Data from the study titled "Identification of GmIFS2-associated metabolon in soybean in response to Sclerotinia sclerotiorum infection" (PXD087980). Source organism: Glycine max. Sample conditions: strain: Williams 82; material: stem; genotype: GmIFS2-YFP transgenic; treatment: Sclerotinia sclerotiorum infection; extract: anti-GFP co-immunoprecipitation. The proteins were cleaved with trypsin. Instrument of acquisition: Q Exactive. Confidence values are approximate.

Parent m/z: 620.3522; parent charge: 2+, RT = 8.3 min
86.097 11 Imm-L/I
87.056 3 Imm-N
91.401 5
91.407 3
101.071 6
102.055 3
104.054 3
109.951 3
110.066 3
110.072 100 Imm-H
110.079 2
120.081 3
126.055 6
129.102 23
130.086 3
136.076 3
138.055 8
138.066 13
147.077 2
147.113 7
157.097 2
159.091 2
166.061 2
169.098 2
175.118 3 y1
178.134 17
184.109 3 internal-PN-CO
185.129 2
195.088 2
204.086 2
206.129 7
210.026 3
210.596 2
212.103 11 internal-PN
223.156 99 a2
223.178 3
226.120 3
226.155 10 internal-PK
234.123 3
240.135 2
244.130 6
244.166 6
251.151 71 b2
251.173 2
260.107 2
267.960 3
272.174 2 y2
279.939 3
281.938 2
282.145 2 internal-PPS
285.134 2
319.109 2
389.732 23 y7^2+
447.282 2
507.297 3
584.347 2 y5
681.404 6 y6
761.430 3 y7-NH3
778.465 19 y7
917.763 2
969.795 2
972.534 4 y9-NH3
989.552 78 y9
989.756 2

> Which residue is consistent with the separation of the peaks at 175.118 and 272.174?
The gap is 97.056, which matches proline (P), residue mass 97.053.

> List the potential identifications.
HLPNPPSPKPR
Probability: 99%
Next best: none found

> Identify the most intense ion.
At m/z 110.072 the ion is Imm-H, which denotes the immonium ion of histidine.

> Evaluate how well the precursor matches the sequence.
A theoretical m/z of 620.3515 puts the error at +1.2 ppm.

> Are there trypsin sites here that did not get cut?
Zero missed sites.